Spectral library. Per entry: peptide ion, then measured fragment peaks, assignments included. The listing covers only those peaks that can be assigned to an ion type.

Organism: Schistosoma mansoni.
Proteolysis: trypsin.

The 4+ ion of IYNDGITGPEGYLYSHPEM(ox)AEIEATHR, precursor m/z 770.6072
- 225.10  5% internal SH
- 227.10  22% internal PE
- 230.08  33% internal ND
- 249.16  55% a2
- 256.13  4% internal TGP
- 277.15  17% b2
- 278.11  12% internal YN
- 284.12  17% internal GPE
- 286.14  4% internal DGI
- 287.10  35% internal NDG
- 388.16  8% internal YSH
- 393.14  11% internal YND
- 400.18  12% internal NDGI
- 413.23  6% y3
- 447.19  12% internal PEGY
- 450.16  4% internal YNDG
- 484.26  29% y4
- 535.25  5% a5
- 546.22  10% b5-NH3
- 563.25  13% b5
- 613.31  38% y5
- 726.39  31% y6
- 753.34  3% y13-H2O^2
- 777.37  4% b7
- 855.43  11% y7
- 926.46  9% y8
- 1009.50  7% y9-CH4SO
- 1010.47  4% y17^2
- 1235.60  100% y11-CH4SO
- 1299.60  69% y11
- 1372.66  4% y12-CH4SO
- 1436.65  9% y12
- 1459.70  5% y13-CH4SO
- 1523.68  4% y13
- 1686.77  4% y14
How sure: near certain, 99%

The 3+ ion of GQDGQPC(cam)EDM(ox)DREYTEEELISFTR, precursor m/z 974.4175
- 244.09  1% internal QD
- 258.09  3% internal PC(cam)
- 262.09  4% internal C(cam)E-CO
- 283.10  5% b3-H2O
- 284.09  10% b3-NH3
- 290.08  1% internal C(cam)E
- 301.11  20% b3
- 340.12  5% b4-H2O
- 341.11  6% b4-NH3
- 358.14  9% b4
- 423.23  2% y3
- 468.18  2% b5-H2O
- 469.17  8% b5-NH3
- 486.19  5% b5
- 502.16  3% internal PC(cam)ED
- 510.27  10% y4
- 623.35  7% y5
- 736.44  12% y6
- 865.48  9% y7
- 977.50  1% y8-NH3
- 994.52  7% y8
- 1123.56  5% y9
- 1210.01  3% y19-NH3^2
- 1224.60  8% y10
- 1516.71  3% y12
- 1672.82  11% y13
- 1870.87  6% y15-CH4SO
- 1934.88  3% y15
- 2372.03  100% y19-CH4SO
- 2436.03  76% y19
- 2557.10  8% y21-CH4SO
- 2621.12  3% y21
How sure: near certain, 98%

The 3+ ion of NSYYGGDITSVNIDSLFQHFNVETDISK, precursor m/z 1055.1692
- 223.11  3% internal SY-CO
- 230.08  5% internal GGD
- 234.14  24% y2
- 251.10  4% internal SY
- 278.11  3% internal YGG
- 299.14  20% internal YY-CO
- 301.15  6% internal SVN
- 327.13  3% internal YY
- 337.15  4% a3
- 343.16  7% internal NID
- 347.13  37% b3-H2O
- 347.23  13% y3
- 348.12  11% b3-NH3
- 365.15  100% b3
- 393.14  19% internal YGGD
- 402.20  4% internal TSVN
- 414.23  3% internal SVNI
- 444.21  4% internal NVET
- 462.26  10% y4
- 563.30  15% y5
- 692.35  14% y6
- 791.41  7% y7
- 905.46  20% y8
- 1052.53  34% y9
- 1189.59  36% y10
- 1300.62  17% y11-NH3
- 1317.64  4% y11
- 1464.71  29% y12
- 1577.79  5% y13
- 1664.81  10% y14
- 1779.84  30% y15
- 1989.95  5% y17-NH3
How sure: near certain, 99%

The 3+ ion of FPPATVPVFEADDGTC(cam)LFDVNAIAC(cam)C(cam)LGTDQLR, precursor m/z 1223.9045
- 266.15  8% y4^2
- 271.18  2% y2-NH3
- 274.12  3% internal C(cam)L
- 288.20  2% y2
- 299.17  3% internal NAI
- 344.20  2% internal PVF
- 367.20  6% internal PPAT
- 376.18  2% internal VFE
- 400.18  4% internal DVNA
- 413.22  5% b4
- 416.26  26% y3
- 466.27  13% internal PPATV
- 473.24  6% internal PVFE
- 514.26  5% b5
- 531.29  8% y4
- 544.27  4% internal PVFEA
- 585.34  11% a6
- 595.32  18% b6-H2O
- 613.33  38% b6
- 632.33  7% y5
- 659.30  5% internal PVFEAD
- 689.36  36% y6
- 802.44  9% y7
- 809.46  9% b8
- 956.51  5% b9
- 962.48  15% y8
- 1085.55  4% b10
- 1105.48  3% y9-NH3
- 1122.50  43% y9
- 1156.59  3% b11
- 1175.53  3% y10-H2O
- 1193.54  100% y10
- 1306.62  41% y11
- 1377.66  18% y12
- 1386.66  3% b13
- 1474.68  5% y13-NH3
- 1491.70  42% y13
- 1526.70  4% b15-H2O
- 1590.75  5% y14
- 1705.80  8% y15
- 1852.85  7% y16
How sure: near certain, 99%